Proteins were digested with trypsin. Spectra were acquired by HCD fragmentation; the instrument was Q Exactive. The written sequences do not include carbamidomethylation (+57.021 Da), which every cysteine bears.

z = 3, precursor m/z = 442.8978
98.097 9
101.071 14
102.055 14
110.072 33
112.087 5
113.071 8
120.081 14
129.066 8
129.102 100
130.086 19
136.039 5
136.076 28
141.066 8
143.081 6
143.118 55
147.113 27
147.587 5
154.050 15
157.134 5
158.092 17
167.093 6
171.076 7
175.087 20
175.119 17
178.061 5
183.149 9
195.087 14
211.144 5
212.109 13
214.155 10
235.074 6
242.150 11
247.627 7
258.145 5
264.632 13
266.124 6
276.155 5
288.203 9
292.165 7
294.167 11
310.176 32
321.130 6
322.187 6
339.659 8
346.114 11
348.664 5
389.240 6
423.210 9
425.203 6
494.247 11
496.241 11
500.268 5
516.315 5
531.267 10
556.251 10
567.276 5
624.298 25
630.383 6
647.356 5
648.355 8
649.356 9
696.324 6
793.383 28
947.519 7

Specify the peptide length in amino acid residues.
13 amino acid residues.

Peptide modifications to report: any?
Negative.

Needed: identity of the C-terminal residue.
K, lysine.

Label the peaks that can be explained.
147.11 y1+, 310.18 y2+, 425.20 y3+, 496.24 y4+, 567.28 y5+, 624.30 y6+, 947.52 y9+, 129.10 y1-H2O+, 130.09 y1-NH3+, 292.17 y2-H2O+, 158.09 a2+, 242.15 int(LGA), 266.12 int(AGH), 110.07 imm H, 136.08 imm Y

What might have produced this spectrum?
NAGHPLLGAADYK, firm, 99%

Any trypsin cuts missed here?
None.

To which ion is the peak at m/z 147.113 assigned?
The signal at m/z 147.113 corresponds to y1+, namely the last residue (K), charge 1+.

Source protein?
FAD dependent oxidoreductase (VSAL_I1514, B6EL99), residues 308 to 320.